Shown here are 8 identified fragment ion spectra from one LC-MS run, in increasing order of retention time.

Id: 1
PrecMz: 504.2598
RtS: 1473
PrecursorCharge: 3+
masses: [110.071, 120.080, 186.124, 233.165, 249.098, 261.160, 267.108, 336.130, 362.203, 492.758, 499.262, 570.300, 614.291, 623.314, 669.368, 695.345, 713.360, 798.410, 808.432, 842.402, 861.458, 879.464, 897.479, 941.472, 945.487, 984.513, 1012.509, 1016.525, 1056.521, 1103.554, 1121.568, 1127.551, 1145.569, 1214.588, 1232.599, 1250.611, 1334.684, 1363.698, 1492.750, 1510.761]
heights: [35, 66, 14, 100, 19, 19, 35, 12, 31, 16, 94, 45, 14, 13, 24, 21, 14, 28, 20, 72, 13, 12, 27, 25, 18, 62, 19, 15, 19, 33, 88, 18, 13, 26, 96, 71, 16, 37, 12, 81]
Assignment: FIEHSVEVAHGKAS
ID confidence: 99%
Marked peaks: y4 (362.20) | y5 (499.26) | y6 (570.30) | y7 (669.37) | y8 (798.41) | y9 (897.48) | y10 (984.51) | y10^2 (492.76) | y11 (1121.57) | y12 (1250.61) | y13 (1363.70) | b2 (261.16) | b5 (614.29) | b6 (713.36) | b7 (842.40) | b8 (941.47) | b9 (1012.51) | b12 (1334.68) | y9-H2O (879.46) | y11-H2O (1103.55) | y12-H2O (1232.60) | b6-H2O (695.35) | a2 (233.17) | p (1510.76) | internal GK (186.12) | internal EH-H2O (249.10) | internal EH (267.11) | immonium H (110.07) | immonium F (120.08)

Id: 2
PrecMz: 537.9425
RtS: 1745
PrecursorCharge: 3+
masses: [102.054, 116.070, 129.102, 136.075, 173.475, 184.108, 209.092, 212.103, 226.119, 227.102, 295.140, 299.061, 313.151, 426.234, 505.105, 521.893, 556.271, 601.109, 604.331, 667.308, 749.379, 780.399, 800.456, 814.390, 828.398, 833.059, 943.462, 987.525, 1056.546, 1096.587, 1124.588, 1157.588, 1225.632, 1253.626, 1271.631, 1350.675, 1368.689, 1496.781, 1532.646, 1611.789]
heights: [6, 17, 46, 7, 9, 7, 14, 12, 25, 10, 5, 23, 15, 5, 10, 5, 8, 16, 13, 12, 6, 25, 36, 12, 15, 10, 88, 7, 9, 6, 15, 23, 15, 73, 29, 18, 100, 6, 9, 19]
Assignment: DKPNTIYIERHEP
ID confidence: 99%
Marked peaks: y1 (116.07) | y6 (780.40) | y7 (943.46) | y8 (1056.55) | y9 (1157.59) | y10 (1271.63) | y11 (1368.69) | y12 (1496.78) | b5 (556.27) | y10-H2O (1253.63) | b2-H2O (226.12) | b2-NH3 (227.10) | b11-NH3 (1350.68) | internal PN-CO (184.11) | internal PN (212.10) | internal PNT-H2O (295.14) | internal PNT (313.15) | internal PNTI (426.23) | immonium E (102.05) | immonium Y (136.08)

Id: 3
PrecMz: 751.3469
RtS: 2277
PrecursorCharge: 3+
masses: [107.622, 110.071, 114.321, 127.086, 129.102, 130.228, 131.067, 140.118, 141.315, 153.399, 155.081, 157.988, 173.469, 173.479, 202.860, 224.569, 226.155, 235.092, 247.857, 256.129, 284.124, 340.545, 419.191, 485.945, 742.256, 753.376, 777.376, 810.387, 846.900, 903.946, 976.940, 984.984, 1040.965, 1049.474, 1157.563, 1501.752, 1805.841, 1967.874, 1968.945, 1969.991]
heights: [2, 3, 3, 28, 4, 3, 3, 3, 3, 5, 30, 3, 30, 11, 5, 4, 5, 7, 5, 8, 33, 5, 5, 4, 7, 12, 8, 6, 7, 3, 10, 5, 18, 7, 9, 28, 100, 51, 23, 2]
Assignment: GPEYWDQETRNVKAQSQTD
ID confidence: 90%
Marked peaks: y2 (235.09) | y7 (777.38) | y14^2 (810.39) | y15 (1805.84) | y17^2 (1049.47) | b2 (155.08) | b3 (284.12) | y17-NH3^2 (1040.97) | a2 (127.09) | a3 (256.13)

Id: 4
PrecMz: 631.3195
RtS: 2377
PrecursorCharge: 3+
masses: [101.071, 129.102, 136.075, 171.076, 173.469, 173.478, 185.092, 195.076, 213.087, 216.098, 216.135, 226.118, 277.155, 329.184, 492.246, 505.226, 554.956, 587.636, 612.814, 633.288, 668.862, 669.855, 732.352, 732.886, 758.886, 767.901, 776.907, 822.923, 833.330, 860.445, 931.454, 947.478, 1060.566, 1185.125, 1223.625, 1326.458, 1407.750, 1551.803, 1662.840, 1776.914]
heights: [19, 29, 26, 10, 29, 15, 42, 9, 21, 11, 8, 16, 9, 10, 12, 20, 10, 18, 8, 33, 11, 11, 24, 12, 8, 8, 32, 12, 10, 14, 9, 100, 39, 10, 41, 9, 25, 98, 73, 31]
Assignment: DPQSGALYISKVQKEDN
ID confidence: 99%
Marked peaks: y4 (505.23) | y5 (633.29) | y6 (732.35) | y7 (860.45) | y8 (947.48) | y9 (1060.57) | y10 (1223.63) | y11^2 (668.86) | y12 (1407.75) | y13^2 (732.89) | y14 (1551.80) | y16 (1776.91) | b2 (213.09) | y14-NH3^2 (767.90) | y15-NH3 (1662.84) | b2-H2O (195.08) | a2 (185.09) | internal QS (216.10) | internal SK (216.14) | internal PQ (226.12) | internal LY (277.16) | internal SGAL (329.18) | immonium Q (101.07) | immonium Y (136.08)

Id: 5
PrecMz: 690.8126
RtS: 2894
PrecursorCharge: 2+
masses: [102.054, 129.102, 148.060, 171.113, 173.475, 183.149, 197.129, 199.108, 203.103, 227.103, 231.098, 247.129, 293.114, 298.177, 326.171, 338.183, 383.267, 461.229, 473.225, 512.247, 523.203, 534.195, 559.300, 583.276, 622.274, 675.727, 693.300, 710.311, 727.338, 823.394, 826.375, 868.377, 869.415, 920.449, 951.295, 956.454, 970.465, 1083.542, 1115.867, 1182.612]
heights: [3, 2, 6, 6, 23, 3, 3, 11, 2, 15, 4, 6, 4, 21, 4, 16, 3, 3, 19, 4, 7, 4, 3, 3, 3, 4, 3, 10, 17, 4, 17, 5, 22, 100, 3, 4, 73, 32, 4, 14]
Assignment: TEYEVASQPEVE
ID confidence: 90%
Marked peaks: y1 (148.06) | y2 (247.13) | y4 (473.23) | b2 (231.10) | b4 (523.20) | b5 (622.27) | y5-H2O (583.28) | a2 (203.10) | immonium E (102.05)

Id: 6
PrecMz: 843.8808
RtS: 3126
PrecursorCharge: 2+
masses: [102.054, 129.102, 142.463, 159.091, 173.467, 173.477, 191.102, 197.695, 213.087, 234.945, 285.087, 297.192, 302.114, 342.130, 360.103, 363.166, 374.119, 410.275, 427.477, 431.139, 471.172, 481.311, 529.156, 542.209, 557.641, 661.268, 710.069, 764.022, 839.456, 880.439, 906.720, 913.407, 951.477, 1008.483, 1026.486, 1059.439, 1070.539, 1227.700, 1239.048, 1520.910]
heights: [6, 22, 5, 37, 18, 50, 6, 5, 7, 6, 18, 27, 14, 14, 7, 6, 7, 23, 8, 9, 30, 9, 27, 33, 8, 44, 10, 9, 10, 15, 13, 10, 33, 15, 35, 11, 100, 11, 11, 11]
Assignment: WDEDAPAKIPDEEAT
ID confidence: 90%
Marked peaks: y2 (191.10) | y6 (661.27) | y10 (1070.54) | b2 (302.11) | b8 (913.41) | b9 (1026.49) | y1-H2O (102.05) | b9-H2O (1008.48) | internal PAK (297.19) | internal PDE (342.13) | internal DED (360.10) | internal DEE (374.12) | internal PAKI (410.28) | internal DEDA (431.14) | internal PDEE (471.17) | internal PDEEA (542.21) | immonium W (159.09)

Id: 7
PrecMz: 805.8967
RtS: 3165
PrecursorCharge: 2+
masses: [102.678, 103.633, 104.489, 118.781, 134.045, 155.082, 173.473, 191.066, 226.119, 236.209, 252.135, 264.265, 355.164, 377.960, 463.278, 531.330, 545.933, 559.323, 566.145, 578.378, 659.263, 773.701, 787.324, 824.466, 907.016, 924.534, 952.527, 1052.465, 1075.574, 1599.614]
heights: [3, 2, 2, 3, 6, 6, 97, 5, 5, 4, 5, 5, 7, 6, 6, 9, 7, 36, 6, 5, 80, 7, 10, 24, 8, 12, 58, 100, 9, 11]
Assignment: GPPPPLPPAQPGAEGGGD
ID confidence: 90%
Marked peaks: y1 (134.05) | y2 (191.07) | y8 (659.26) | y9 (787.32) | y12 (1052.47) | b2 (155.08) | b3 (252.14) | b6 (559.32) | b9 (824.47) | b10 (952.53) | a6 (531.33) | a10 (924.53) | internal QP (226.12) | internal PGAE (355.16)

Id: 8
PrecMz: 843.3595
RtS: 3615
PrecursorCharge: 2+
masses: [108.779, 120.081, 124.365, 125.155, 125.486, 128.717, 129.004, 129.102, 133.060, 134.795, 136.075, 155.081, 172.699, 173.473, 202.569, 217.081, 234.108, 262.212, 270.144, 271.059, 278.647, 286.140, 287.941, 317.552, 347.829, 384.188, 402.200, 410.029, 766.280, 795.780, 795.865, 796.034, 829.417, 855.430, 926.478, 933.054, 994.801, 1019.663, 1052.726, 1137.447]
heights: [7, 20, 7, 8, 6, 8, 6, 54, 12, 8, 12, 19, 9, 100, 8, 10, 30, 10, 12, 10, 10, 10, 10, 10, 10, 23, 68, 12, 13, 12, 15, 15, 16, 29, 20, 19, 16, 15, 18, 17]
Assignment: GPPSYYDNQDFPATN
ID confidence: 90%
Marked peaks: y1 (133.06) | y2 (234.11) | y4 (402.20) | b2 (155.08) | b10 (1137.45) | y2-NH3 (217.08) | y4-H2O (384.19) | internal PAT (270.14) | immonium F (120.08) | immonium Y (136.08)

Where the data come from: Species sampled: Homo sapiens. Sample conditions: material: B lymphoblastoid cells (EBV-transformed), HLA-DQ8 immunopurified peptides; extract: anti-HLA-DQ immunoaffinity, acid elution. The peptides went into the measurement without being digested by a protease. MS used: Orbitrap Fusion.